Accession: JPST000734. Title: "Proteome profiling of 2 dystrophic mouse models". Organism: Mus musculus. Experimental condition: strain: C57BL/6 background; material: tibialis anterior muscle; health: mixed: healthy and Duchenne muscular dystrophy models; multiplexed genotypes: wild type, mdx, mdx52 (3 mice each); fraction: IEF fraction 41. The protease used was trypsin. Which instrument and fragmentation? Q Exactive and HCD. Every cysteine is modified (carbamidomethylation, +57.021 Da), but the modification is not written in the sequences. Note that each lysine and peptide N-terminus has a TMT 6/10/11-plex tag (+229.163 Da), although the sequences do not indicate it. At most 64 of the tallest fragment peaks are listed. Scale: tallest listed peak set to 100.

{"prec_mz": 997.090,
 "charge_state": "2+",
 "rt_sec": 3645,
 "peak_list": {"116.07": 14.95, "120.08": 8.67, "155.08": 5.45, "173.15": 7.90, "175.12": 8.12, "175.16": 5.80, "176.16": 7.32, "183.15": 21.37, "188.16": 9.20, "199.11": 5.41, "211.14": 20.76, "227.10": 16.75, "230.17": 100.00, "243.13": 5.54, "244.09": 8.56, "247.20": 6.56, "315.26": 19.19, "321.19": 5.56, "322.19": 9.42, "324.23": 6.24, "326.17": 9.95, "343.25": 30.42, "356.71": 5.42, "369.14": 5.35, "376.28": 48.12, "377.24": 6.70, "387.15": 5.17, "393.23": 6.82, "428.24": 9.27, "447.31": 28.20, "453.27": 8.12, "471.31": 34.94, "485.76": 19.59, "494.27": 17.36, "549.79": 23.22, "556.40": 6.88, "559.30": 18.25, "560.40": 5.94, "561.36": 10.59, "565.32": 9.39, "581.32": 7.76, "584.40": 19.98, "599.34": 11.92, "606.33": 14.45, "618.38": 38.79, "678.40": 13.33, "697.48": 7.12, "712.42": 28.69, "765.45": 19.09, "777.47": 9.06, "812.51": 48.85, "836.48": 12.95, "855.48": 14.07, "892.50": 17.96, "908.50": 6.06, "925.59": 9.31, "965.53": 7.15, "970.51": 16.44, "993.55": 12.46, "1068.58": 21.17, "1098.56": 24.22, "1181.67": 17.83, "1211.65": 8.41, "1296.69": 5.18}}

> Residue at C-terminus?
The residue is arginine (R).

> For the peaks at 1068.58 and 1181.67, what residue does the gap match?
It works out to 113.09, which fits leucine or isoleucine (L/I) (residue mass 113.08).

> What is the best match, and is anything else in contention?
IQLLDLPGIIEGAAQGR
Match probability: 99%

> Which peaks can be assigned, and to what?
y(1) 175.12 | y(6) 559.30 | y(11) 1068.58 | y(12) 1181.67 | y(13) 1296.69 | b(1) 343.25 | b(2) 471.31 | b(3) 584.40 | b(4) 697.48 | b(5) 812.51 | b(6) 925.59 | a(1) 315.26 | a(3) 556.40 | DLP internal 326.17 | intact tag 230.17

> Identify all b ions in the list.
b1, b2, b3, b4, b5 and b6.

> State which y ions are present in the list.
y1, y6, y11, y12 and y13.